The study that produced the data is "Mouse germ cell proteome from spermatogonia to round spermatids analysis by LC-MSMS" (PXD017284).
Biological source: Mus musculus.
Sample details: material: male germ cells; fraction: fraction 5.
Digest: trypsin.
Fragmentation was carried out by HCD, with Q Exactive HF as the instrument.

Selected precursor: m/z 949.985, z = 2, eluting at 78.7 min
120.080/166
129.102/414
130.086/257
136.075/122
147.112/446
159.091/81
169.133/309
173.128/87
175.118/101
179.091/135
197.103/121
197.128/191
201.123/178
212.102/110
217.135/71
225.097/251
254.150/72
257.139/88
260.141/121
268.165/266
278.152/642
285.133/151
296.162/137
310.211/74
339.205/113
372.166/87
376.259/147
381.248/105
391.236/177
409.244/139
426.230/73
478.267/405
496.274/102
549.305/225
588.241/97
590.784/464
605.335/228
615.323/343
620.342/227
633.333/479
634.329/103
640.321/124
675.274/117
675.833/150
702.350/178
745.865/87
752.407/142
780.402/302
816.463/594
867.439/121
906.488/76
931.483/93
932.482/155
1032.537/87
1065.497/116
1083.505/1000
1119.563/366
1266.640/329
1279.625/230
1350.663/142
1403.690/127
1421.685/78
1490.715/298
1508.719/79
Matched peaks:
  147.112 y(1) +K
  278.152 y(2) +M
  391.236 y(3) +I
  478.267 y(4) +S
  549.305 y(5) +A
  620.342 y(6) +A
  816.463 y(8) +PV
  931.483 y(9) +D
  1032.537 y(10) +T
  1119.563 y(11) +S
  1266.640 y(12) +F
  1403.690 y(13) +H
  702.350 y(13)^2
  1490.715 y(14) +S
  745.865 y(14)^2
  296.162 b(3) +[Gln->pyro-Glu]-QAI
  409.244 b(4) +L
  496.274 b(5) +S
  633.333 b(6) +H
  780.402 b(7) +F
  867.439 b(8) +S
  1083.505 b(10) +TD
  590.784 b(11)^2 +P
  1279.625 b(12) +V
  640.321 b(12)^2
  1350.663 b(13) +A
  675.833 b(13)^2
  1421.685 b(14) +A
  1508.719 b(15) +S
  129.102 y(1)-H2O
  130.086 y(1)-NH3
  260.141 y(2)-H2O
  615.323 b(6)-H2O
  1065.497 b(10)-H2O
  268.165 a(3)
  381.248 a(4)
  605.335 a(6)
  752.407 a(7)
  169.133 internal-PV-CO
  173.128 internal-LS-CO
  197.103 internal-SH-CO
  197.128 internal-PV
  201.123 internal-LS
  225.097 internal-SH
  257.139 internal-HF-CO
  285.133 internal-HF
  372.166 internal-SHF
  426.230 internal-PVAAS
  120.080 Imm-F
Likeliest peptide: [Gln->pyro-Glu]-QAILSHFSTDPVAASIMK 99%
Elemental formula: C85H135N21O26S; Bond coverage: 15 of 17; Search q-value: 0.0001; From protein: UBX domain-containing protein 6 (Ubxn6, Q99PL6); Residues: 143-160; Species: Mus musculus